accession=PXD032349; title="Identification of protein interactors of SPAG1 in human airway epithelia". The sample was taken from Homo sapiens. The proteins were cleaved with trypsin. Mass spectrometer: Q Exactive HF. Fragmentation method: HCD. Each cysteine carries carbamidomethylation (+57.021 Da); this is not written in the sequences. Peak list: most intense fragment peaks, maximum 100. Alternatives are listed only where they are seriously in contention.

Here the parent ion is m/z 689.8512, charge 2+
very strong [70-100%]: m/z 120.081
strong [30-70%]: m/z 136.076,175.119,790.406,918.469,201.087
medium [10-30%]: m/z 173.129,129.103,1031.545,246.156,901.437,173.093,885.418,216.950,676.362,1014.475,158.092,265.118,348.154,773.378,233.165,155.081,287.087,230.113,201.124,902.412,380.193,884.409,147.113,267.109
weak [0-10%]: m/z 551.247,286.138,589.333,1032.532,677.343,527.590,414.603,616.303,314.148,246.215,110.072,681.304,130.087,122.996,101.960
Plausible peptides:
- EAFLQNSSVLDR: very strong, 99%
PTMs: none | Elemental formula: C59H95N17O21 | Calculated mass: 1377.6888 Da | Mass error: -0.7 ppm | Explained intensity: 47% | Taxon: Homo sapiens | Stretches of unproven order: E1-A2, S8-D11
Peak annotations: 120.081 (F immonium) | 158.092 (y1-NH3) | 173.093 (a2) | 175.119 (y1) | 201.087 (b2) | 348.154 (b3) | 589.333 (y5) | 676.362 (y6) | 773.378 (y7-NH3) | 790.406 (y7) | 901.437 (y8-NH3) | 918.469 (y8) | 1031.545 (y9)